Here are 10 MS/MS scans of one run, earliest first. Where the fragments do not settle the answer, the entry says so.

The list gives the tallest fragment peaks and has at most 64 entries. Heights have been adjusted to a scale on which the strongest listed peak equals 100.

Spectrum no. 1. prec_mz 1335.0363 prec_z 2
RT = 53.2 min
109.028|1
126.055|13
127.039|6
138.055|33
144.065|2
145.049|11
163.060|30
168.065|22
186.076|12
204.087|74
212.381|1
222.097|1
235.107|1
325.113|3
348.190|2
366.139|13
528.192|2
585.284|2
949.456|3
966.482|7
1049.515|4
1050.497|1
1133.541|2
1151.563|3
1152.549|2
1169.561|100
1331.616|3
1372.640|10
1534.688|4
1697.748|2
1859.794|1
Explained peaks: 235.107 b2; 348.190 b3; 138.055 ox HexNAc fragment; 144.065 ox HexNAc fragment; 168.065 ox HexNAc-2H2O; 186.076 ox HexNAc-H2O; 204.087 ox HexNAc; 366.139 ox HexHexNAc; 528.192 ox Hex2HexNAc; 585.284 Y1^2+; 966.482 Y0; 1169.561 Y1; 1372.640 Y2; 1534.688 Y3
Leading candidate: YALLC[Carbamidomethyl]GN[Glycan:HexNAc2Hex8]R, probability 90%
Bond coverage: 2 of 7

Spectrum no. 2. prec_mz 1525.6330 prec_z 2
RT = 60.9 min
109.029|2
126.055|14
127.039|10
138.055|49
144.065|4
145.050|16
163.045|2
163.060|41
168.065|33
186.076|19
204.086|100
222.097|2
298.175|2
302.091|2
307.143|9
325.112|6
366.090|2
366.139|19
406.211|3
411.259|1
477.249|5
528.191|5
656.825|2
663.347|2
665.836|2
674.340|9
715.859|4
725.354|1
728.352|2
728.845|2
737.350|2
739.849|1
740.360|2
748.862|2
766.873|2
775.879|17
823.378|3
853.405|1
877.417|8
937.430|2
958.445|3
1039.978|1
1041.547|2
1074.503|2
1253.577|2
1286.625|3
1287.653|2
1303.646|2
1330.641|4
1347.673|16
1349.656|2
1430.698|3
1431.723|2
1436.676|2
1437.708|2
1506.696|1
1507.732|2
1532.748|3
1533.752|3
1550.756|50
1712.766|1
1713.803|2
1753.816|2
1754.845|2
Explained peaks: 307.143 y2; 406.211 y3; 477.249 y4; 663.347 y6; 823.378 y7; 298.175 b3; 411.259 b4; 1041.547 b10; 138.055 ox HexNAc fragment; 144.065 ox HexNAc fragment; 168.065 ox HexNAc-2H2O; 186.076 ox HexNAc-H2O; 204.086 ox HexNAc; 366.139 ox HexHexNAc; 528.191 ox Hex2HexNAc; 674.340 Y0^2+; 775.879 Y1^2+; 877.417 Y2^2+; 958.445 Y3^2+; 1347.673 Y0; 1550.756 Y1; 1753.816 Y2
Leading candidate: TPVLN[Glycan:HexNAc2Hex8]C[Carbamidomethyl]SVAVC[Carbamidomethyl]K, probability 90%
Bond coverage: 7 of 11

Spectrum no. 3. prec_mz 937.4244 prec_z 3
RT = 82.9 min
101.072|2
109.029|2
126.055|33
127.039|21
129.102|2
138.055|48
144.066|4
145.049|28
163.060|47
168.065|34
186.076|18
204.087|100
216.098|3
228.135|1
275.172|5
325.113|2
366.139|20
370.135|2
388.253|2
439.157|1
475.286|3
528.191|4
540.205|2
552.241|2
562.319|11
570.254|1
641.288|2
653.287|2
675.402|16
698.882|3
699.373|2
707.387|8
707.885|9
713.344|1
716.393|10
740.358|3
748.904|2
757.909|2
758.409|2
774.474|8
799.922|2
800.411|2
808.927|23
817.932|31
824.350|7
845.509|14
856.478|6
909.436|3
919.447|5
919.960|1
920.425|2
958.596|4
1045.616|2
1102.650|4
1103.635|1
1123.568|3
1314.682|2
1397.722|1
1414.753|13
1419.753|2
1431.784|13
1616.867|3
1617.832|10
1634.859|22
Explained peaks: 275.172 y3; 388.253 y4; 475.286 y5; 562.319 y6; 675.402 y7; 774.474 y8; 845.509 y9; 958.596 y10; 1045.616 y11; 1102.650 y12; 216.098 b2; 129.102 y1-H2O; 370.135 b4-NH3; 570.254 b6-NH3; 641.288 b7-NH3; 740.358 b8-NH3; 101.072 a1; 138.055 ox HexNAc fragment; 144.066 ox HexNAc fragment; 168.065 ox HexNAc-2H2O; 186.076 ox HexNAc-H2O; 204.087 ox HexNAc; 366.139 ox HexHexNAc; 528.191 ox Hex2HexNAc; 716.393 Y0^2+; 817.932 Y1^2+; 1431.784 Y0; 1634.859 Y1
Leading candidate: QSN[Glycan:HexNAc2Hex6]GSIAVISSLAGK, probability 90%
Bond coverage: 11 of 14

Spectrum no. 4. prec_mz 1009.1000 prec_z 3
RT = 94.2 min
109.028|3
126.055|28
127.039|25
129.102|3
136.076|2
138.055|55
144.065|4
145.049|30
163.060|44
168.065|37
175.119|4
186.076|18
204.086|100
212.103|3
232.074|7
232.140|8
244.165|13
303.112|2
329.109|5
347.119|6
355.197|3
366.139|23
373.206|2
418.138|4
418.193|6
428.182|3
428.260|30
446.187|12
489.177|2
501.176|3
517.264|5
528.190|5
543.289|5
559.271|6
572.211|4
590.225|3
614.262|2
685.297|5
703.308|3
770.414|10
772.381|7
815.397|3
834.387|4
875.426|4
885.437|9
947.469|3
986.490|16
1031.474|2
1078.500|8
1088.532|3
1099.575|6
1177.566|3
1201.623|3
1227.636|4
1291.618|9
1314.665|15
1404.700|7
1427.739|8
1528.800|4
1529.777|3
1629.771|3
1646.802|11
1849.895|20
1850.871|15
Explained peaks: 244.165 y2; 373.206 y3; 517.264 y5; 875.426 y8; 1088.532 y10; 1201.623 y11; 347.119 b4; 446.187 b5; 559.271 b6; 772.381 b8; 129.102 y1-H2O; 355.197 y3-H2O; 329.109 b4-H2O; 418.193 a5; 138.055 ox HexNAc fragment; 144.065 ox HexNAc fragment; 168.065 ox HexNAc-2H2O; 186.076 ox HexNAc-H2O; 204.086 ox HexNAc; 366.139 ox HexHexNAc; 528.190 ox Hex2HexNAc; 1646.802 Y0; 1849.895 Y1
Leading candidate: DSSGVINVMLN[Glycan:HexNAc2Hex6]GSEPK, probability 90%
Bond coverage: 7 of 15

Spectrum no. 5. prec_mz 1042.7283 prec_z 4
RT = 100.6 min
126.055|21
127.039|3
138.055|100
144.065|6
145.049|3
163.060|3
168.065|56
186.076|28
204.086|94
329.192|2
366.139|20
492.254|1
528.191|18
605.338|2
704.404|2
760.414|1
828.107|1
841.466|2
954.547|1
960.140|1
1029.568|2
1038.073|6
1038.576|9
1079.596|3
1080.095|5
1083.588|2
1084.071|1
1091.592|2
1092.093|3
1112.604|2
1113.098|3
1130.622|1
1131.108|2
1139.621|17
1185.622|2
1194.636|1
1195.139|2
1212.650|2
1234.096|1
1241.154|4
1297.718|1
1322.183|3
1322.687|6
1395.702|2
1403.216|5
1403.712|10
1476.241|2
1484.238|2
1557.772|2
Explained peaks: 329.192 y3; 492.254 y4; 605.338 y5; 704.404 y6; 841.466 y7; 954.547 y8; 1083.588 y9; 1297.718 y11; 760.414 b6-H2O; 138.055 ox HexNAc fragment; 144.065 ox HexNAc fragment; 168.065 ox HexNAc-2H2O; 186.076 ox HexNAc-H2O; 204.086 ox HexNAc; 366.139 ox HexHexNAc; 528.191 ox Hex2HexNAc; 1038.073 Y0^2+; 1241.154 Y2^2+; 1322.183 Y3^2+; 1484.238 Y5^2+; 1038.576 Y0^2+ iso1; 1322.687 Y3^2+ iso1
Leading candidate: FLFKN[Glycan:HexNAc4Hex7Fuc1]QTLELHVLYGPR, probability 90%
Bond coverage: 8 of 16

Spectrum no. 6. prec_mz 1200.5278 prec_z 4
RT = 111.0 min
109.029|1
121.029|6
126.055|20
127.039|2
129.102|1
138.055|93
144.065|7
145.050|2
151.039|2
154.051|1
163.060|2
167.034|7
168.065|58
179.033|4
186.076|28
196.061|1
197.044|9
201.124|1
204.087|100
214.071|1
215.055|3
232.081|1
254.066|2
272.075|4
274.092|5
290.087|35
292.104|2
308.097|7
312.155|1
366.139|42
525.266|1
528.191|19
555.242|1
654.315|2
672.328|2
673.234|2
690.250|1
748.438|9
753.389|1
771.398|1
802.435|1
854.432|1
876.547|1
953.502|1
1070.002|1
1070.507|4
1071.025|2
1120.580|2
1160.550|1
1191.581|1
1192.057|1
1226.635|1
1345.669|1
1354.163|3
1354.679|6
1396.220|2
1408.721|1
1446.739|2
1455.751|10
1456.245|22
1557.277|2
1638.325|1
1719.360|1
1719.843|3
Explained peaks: nothing assigned
Leading candidate: unknown

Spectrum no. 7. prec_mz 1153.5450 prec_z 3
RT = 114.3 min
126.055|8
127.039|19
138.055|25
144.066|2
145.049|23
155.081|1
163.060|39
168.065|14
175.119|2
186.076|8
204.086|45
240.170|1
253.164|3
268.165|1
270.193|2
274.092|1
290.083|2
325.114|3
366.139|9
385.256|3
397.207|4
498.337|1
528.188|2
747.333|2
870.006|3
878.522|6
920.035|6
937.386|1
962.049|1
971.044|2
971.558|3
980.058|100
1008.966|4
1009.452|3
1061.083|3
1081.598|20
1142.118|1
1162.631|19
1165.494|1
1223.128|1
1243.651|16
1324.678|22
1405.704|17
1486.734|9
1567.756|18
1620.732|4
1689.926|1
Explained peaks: 175.119 y1; 385.256 y3; 498.337 y4; 270.193 b2; 253.164 b2-NH3; 138.055 ox HexNAc fragment; 144.066 ox HexNAc fragment; 168.065 ox HexNAc-2H2O; 186.076 ox HexNAc-H2O; 204.086 ox HexNAc; 366.139 ox HexHexNAc; 528.188 ox Hex2HexNAc; 1061.083 Y1+Fuc^2+; 1162.631 Y2+Fuc^2+
Leading candidate: LRPIVIAM[Oxidation]N[Glycan:HexNAc2Hex7Fuc1]YSLPLR, probability 90%
Bond coverage: 4 of 14

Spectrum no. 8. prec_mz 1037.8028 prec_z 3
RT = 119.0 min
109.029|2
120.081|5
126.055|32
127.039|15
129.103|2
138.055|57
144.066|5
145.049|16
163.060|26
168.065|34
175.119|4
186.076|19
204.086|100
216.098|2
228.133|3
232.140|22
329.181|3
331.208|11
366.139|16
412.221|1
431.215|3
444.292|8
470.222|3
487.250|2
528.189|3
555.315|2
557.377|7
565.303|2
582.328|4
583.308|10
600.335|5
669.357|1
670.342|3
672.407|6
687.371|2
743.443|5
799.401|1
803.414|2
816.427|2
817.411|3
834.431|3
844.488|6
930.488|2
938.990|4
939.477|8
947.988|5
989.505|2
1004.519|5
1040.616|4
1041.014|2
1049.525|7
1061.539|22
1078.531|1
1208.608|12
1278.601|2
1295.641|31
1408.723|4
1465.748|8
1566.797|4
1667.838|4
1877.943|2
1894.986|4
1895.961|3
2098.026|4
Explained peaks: 175.119 y1; 232.140 y2; 331.208 y3; 444.292 y4; 557.377 y5; 672.407 y6; 743.443 y7; 844.488 y8; 1004.519 y9; 1061.539 y10; 1208.608 y11; 1295.641 y12; 1408.723 y13; 1465.748 y14; 1566.797 y15; 1667.838 y16; 228.133 b2; 329.181 b3; 487.250 b5; 600.335 b6; 687.371 b7; 834.431 b8; 412.221 b4-H2O; 470.222 b5-NH3; 582.328 b6-H2O; 583.308 b6-NH3; 669.357 b7-H2O; 670.342 b7-NH3; 816.427 b8-H2O; 817.411 b8-NH3; 138.055 ox HexNAc fragment; 144.066 ox HexNAc fragment; 168.065 ox HexNAc-2H2O; 186.076 ox HexNAc-H2O; 204.086 ox HexNAc; 366.139 ox HexHexNAc; 528.189 ox Hex2HexNAc; 947.988 Y0^2+; 1049.525 Y1^2+; 216.098 int(NT); 120.081 imm(F)
Leading candidate: LN[Glycan:HexNAc2Hex5]TTGISFGC[Carbamidomethyl]TADLLVGR, probability 90%
Bond coverage: 16 of 17

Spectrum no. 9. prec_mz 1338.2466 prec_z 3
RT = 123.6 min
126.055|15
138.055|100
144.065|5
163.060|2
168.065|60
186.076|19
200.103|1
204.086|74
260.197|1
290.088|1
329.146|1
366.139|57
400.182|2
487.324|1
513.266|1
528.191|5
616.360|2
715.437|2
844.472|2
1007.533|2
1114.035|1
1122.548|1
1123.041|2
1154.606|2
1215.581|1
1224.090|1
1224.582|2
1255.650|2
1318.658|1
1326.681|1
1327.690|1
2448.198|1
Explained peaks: 260.197 y2; 487.324 y4; 616.360 y5; 715.437 y6; 844.472 y7; 1007.533 y8; 1154.606 y9; 1255.650 y10; 1326.681 y11; 200.103 b2; 329.146 b3; 400.182 b4; 513.266 b5; 138.055 ox HexNAc fragment; 144.065 ox HexNAc fragment; 168.065 ox HexNAc-2H2O; 186.076 ox HexNAc-H2O; 204.086 ox HexNAc; 366.139 ox HexHexNAc; 528.191 ox Hex2HexNAc; 1122.548 Y0^2+; 1224.090 Y1^2+; 1123.041 Y0^2+ iso1; 1224.582 Y1^2+ iso1; 1327.690 y11 iso1
Leading candidate: AQEALSM[Oxidation]GNATFYEVENILK with an N-glycan of about 1769 Da, composition not settled, probability 90%

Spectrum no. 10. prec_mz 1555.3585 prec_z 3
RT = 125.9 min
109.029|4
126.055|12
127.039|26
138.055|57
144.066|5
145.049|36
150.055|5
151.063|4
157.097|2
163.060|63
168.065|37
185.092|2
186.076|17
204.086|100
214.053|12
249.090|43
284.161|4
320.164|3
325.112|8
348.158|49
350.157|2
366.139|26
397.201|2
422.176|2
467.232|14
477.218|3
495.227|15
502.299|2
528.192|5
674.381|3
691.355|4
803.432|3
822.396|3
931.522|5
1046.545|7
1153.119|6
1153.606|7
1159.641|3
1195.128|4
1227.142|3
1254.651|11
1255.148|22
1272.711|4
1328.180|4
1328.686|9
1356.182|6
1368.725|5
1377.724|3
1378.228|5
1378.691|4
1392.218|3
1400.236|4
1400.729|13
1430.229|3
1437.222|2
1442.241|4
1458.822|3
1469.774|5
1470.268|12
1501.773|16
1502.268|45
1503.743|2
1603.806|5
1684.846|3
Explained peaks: 502.299 y4; 674.381 y6; 803.432 y7; 931.522 y8; 1046.545 y9; 1159.641 y10; 1272.711 y11; 1458.822 y13; 1153.119 y20^2+; 249.090 b2; 348.158 b3; 495.227 b4; 691.355 b6; 822.396 b7; 1684.846 y15-NH3; 185.092 b2-CH4SO; 284.161 b3-CH4SO; 477.218 b4-H2O; 320.164 a3; 467.232 a4; 138.055 ox HexNAc fragment; 144.066 ox HexNAc fragment; 168.065 ox HexNAc-2H2O; 186.076 ox HexNAc-H2O; 204.086 ox HexNAc; 366.139 ox HexHexNAc; 528.192 ox Hex2HexNAc; 1400.236 Y0^2+; 1501.773 Y1^2+; 1400.729 Y0^2+ iso1; 1502.268 Y1^2+ iso1
Leading candidate: TM[Oxidation]VFPVMYLN[Glycan:HexNAc2Hex9]ESVLIDKETANQLK, probability 90%
Bond coverage: 13 of 23

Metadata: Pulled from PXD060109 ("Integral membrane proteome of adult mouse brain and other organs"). Material from Mus musculus was analysed. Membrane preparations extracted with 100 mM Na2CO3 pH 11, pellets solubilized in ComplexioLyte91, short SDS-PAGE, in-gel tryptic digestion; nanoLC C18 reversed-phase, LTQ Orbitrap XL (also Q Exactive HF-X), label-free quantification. Experimental condition: genotype: wild type; material: lung; extract: integral membrane fraction (carbonate-extracted); time: adult. Protein digestion was performed with trypsin.